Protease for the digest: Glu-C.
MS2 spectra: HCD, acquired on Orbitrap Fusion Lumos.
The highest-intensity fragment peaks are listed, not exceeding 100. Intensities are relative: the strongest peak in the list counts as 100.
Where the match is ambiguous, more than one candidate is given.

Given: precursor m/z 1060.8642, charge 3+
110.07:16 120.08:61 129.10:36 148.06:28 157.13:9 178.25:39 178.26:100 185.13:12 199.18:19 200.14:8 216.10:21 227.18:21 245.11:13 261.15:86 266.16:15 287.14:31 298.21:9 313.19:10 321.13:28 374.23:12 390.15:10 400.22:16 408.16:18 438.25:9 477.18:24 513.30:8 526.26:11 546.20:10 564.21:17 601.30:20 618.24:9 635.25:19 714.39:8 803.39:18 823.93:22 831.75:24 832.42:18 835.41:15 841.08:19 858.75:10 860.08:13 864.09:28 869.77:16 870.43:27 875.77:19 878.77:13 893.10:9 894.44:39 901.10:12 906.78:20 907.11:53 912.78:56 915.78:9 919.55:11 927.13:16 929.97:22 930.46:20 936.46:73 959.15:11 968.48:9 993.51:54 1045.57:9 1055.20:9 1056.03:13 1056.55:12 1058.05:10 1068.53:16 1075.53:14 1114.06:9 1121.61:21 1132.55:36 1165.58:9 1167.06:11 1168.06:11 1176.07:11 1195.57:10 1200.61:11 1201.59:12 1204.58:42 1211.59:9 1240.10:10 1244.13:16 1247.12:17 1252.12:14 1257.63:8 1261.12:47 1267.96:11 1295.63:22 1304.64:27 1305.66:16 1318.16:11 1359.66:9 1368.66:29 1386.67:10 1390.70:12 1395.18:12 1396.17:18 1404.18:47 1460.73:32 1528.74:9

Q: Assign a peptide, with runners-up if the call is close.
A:
1. (ac)-MFSSSAKIVKPNGEKPDEFESGISQALLE	very strong, 99%

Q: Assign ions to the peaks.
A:
mz,ion
120.08,F immonium
148.06,y1
157.13,internal AL-CO
185.13,internal AL
199.18,internal LL-CO
200.14,internal AK
216.10,internal SQ
227.18,internal LL
261.15,y2
287.14,internal SQA
298.21,internal ALL
313.19,internal QAL
321.13,b2
374.23,y3
390.15,b3-H2O
400.22,internal ISQA
408.16,b3
477.18,b4-H2O
526.26,internal PNGEK
564.21,b5-H2O
618.24,internal PDEFE
635.25,b6-H2O
823.93,b15^2+
894.44,b8
929.97,b17^2+
993.51,b9
1121.61,b10
1132.55,b20^2+
1167.06,b21-H2O^2+
1176.07,b21^2+
1195.57,b22-H2O^2+
1204.58,b22^2+
1252.12,b23-H2O^2+
1261.12,b23^2+
1295.63,b24-H2O^2+
1304.64,b24^2+
1359.66,b25-H2O^2+
1368.66,b25^2+
1395.18,b26-H2O^2+
1404.18,b26^2+
1460.73,b27^2+

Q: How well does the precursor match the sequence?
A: The theoretical m/z is 1060.8638, which gives an error of +0.4 ppm.

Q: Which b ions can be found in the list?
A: b2, b3, b8, b9, b10, b15, b17, b20, b21, b22, b23, b24, b25, b26 and b27.